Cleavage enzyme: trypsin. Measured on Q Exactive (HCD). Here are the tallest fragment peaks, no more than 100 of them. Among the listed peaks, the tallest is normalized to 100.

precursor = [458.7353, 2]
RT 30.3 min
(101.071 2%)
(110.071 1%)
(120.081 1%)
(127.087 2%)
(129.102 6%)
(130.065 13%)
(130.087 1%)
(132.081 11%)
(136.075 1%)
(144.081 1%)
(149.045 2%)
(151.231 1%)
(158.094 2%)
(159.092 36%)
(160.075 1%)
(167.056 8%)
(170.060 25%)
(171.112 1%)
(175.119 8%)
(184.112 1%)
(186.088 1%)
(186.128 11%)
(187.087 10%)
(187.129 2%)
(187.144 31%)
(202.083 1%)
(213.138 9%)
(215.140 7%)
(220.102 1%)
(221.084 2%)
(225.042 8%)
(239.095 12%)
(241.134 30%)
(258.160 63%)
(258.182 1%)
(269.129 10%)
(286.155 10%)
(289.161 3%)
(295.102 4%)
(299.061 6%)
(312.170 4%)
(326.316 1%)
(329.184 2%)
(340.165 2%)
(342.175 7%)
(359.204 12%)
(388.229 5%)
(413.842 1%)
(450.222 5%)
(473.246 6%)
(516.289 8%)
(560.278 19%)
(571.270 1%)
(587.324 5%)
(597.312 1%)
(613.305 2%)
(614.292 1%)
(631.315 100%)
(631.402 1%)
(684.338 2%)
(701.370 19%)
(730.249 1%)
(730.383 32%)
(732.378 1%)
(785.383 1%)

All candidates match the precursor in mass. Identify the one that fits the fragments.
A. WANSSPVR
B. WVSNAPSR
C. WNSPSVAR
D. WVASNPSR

Answer: D
b and y ions matched to peaks: 2 for A, 5 for B, 2 for C and 7 for D.

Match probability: 0.99
Ion assignments: 631.315 = y6 | 258.160 = a2 | 159.092 = W immonium | 730.383 = y7 | 560.278 = y5 | 359.204 = y3 | 286.155 = b2 | 175.119 = y1 | 342.175 = y3-NH3 | 473.246 = y4 | 450.222 = precursor-NH3²⁺ | 613.305 = y6-H2O | 158.094 = y1-NH3 | 614.292 = y6-NH3 | 171.112 = internal VA | 202.083 = internal SN